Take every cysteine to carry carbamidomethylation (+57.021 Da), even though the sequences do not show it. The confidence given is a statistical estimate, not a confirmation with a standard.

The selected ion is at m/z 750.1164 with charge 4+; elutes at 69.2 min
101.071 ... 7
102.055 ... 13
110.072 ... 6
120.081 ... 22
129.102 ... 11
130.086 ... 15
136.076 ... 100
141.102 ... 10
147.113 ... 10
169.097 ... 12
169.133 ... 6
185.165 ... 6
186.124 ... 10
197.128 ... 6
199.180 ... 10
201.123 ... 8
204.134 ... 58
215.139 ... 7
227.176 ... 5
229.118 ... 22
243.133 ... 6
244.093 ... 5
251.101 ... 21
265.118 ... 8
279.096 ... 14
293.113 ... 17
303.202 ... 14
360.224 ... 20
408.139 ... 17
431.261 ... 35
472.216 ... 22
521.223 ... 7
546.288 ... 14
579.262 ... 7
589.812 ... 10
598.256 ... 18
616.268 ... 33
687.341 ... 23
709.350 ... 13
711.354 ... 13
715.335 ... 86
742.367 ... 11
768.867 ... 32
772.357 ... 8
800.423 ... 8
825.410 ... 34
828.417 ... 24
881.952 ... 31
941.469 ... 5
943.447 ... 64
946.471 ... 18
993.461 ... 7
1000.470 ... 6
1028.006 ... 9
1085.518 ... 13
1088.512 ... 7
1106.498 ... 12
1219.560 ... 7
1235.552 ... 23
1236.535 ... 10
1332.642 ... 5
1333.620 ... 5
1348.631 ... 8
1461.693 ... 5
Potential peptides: no peptide assigned
Precursor neutral mass: 2996.436 Da

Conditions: The study covers Homo sapiens and Mus musculus. Sample conditions: strain: 4T1 (breast cancer cell line); material: exosomes from cell culture supernatant; extract: sequential ultracentrifugation, tryptic digest. The peptides result from digestion with trypsin. Precursor fragmentation: HCD.